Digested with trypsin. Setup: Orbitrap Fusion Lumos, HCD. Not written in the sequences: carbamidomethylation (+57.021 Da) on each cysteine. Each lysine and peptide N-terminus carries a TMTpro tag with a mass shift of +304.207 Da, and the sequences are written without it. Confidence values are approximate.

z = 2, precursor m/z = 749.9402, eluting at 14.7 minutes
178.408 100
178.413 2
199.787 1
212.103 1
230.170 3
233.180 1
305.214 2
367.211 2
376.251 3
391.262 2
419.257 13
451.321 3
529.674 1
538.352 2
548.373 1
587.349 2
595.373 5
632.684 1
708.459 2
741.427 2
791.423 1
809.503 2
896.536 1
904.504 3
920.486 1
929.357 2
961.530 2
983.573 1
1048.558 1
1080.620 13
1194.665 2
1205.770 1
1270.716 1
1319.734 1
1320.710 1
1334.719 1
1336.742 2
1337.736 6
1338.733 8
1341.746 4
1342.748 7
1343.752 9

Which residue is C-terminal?
Lysine, symbol K.

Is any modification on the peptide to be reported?
None to report.

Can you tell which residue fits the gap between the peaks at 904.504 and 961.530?
Observed difference: 57.026. Matching residue: glycine (G). Residue mass: 57.021.

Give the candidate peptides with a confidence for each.
#1 NPSSTLGSK, firm, 99%

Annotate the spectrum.
1080.620,y8
419.257,b1
595.373,y3
451.321,y1
904.504,b6
305.214,intact tag
391.262,a1
538.352,y2
809.503,y5
741.427,precursor-17^2
961.530,b7
708.459,y4
896.536,y6
1048.558,b8
791.423,b5
983.573,y7

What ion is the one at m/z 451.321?
m/z 451.321 = y1; the last residue (K), charge 1+.

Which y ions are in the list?
y1, y2, y3, y4, y5, y6, y7 and y8.